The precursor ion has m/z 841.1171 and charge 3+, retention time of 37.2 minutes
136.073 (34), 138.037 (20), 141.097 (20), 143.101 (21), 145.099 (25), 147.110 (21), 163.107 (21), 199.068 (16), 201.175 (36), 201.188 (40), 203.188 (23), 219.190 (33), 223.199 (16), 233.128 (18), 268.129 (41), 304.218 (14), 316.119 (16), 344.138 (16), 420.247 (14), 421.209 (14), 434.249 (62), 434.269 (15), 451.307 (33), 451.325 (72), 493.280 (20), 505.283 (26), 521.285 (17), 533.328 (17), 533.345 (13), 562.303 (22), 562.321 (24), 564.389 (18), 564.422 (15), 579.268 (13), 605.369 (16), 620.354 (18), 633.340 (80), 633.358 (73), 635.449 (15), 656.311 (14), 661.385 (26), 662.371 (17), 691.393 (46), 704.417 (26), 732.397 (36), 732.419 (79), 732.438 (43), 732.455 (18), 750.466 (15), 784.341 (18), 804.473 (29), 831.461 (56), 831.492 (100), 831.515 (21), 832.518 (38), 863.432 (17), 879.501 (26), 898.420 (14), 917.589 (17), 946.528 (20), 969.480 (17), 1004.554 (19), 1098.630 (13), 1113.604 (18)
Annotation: 451.325 y1 | 635.449 y3 | 750.466 y4 | 879.501 y5 | 1113.604 y7 | 434.249 b1 | 505.283 b2 | 562.321 b3 | 633.358 b4 | 732.419 b5 | 831.492 b6 | 732.455 y4-H2O | 1098.630 b9-H2O | 136.073 imm(Y)
What it could be:
1. [+304.2054]-EAGAVVPTSYESFEDAIK[+304.2054] (prob. 99%)
Modifications: an iTRAQ 8-plex tag on the N-terminus and an iTRAQ 8-plex tag on K18 | Elemental formula: C99[13C]14H177N25[15N]2O37 | Neutral mass: 2520.329 Da | Order not shown by the fragments: P7-E11, S12-F13, A16-I17

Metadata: organism=Arachis hypogaea. Sample details: run type: fraction series; material: shell; extract: high-pH reversed-phase peptide fraction; itraq channels: mixed treatment conditions. Protease used: trypsin. Instrument | TripleTOF 5600.